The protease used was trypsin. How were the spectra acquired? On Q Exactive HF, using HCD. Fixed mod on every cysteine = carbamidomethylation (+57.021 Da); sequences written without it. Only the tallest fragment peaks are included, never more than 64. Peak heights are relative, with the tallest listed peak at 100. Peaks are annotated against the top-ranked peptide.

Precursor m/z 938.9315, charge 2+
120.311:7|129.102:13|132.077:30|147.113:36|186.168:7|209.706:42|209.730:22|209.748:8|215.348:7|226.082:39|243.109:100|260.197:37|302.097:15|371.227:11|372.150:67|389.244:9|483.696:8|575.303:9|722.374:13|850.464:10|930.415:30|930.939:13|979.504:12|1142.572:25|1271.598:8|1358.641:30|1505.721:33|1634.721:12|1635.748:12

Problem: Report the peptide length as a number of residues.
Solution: Number of residues: 15.

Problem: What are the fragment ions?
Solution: 147.113 (y1) | 260.197 (y2) | 389.244 (y3) | 575.303 (y5) | 722.374 (y6) | 850.464 (y7) | 979.504 (y8) | 1142.572 (y9) | 1271.598 (y10) | 1358.641 (y11) | 1505.721 (y12) | 243.109 (b2) | 372.150 (b3) | 129.102 (y1-H2O) | 371.227 (y3-H2O) | 226.082 (b2-NH3) | 930.415 (precursor-NH3²⁺)

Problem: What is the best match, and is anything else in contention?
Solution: NQEFSEYEKFADELK
Confidence in the match: high

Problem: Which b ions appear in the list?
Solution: b2 and b3.

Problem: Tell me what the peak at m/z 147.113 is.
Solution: Identity of m/z 147.113: y1 - the last residue (K), charge 1+.